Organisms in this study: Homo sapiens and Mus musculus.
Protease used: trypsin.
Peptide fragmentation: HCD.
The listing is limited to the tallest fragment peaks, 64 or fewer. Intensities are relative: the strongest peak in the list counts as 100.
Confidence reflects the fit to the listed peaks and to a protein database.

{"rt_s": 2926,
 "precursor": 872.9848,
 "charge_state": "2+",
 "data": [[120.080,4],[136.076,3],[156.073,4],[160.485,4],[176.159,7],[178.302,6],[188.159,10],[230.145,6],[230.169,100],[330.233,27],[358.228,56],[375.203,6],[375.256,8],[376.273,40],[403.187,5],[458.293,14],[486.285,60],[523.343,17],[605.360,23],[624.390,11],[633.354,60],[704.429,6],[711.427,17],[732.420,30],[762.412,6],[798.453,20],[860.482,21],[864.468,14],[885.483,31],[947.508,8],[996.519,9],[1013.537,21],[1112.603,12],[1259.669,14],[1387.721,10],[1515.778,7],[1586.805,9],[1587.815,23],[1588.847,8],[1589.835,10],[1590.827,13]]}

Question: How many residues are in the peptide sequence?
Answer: A total of 11 residues.

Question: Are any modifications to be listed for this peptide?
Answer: Yes, the peptide has a TMT 6/10/11-plex tag on the N-terminus and a TMT 6/10/11-plex tag on K11.

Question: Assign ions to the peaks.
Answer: y1 at 376.273 | y2 at 523.343 | y3 at 624.390 | y4 at 711.427 | y5 at 798.453 | y6 at 885.483 | y7 at 1013.537 | y8 at 1112.603 | y9 at 1259.669 | y10 at 1387.721 | b1 at 358.228 | b2 at 486.285 | b3 at 633.354 | b4 at 732.420 | b5 at 860.482 | b6 at 947.508 | y7-NH3 at 996.519 | a1 at 330.233 | a2 at 458.293 | a3 at 605.360 | a4 at 704.429 | p-NH3^2 at 864.468 | internal-QFV at 375.203 | F immonium at 120.080 | cleaved tag at 230.169

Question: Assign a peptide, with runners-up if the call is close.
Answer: [TMT6plex]-QQFVQSSSTFK[TMT6plex]
Certainty: very strong, 99%
Next best: none close

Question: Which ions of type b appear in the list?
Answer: b1, b2, b3, b4, b5 and b6.

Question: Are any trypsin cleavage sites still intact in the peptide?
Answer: Zero.

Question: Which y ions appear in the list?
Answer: y1, y2, y3, y4, y5, y6, y7, y8, y9 and y10.

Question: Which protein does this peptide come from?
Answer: Protocadherin-17 (PCDH17, O14917, Homo sapiens), residues 870 to 880; the same sequence is also encoded elsewhere (other genes: 1).